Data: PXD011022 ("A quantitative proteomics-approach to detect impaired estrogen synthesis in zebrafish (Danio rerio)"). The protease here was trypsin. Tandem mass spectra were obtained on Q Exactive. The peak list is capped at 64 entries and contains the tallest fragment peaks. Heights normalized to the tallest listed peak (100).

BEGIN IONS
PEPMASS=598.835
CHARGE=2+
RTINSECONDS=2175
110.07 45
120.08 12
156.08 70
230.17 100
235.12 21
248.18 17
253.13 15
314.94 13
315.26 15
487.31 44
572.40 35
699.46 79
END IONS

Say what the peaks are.
156.08: y_1 +H
253.13: y_2 +P
487.31: b_3 +(tmt)-LSG
699.46: b_5 +IV
235.12: y_2-18
315.26: a_1
110.07: imm. H
230.17: cleaved tag

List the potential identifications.
#1 (tmt)-LSGIVMNPH	near certain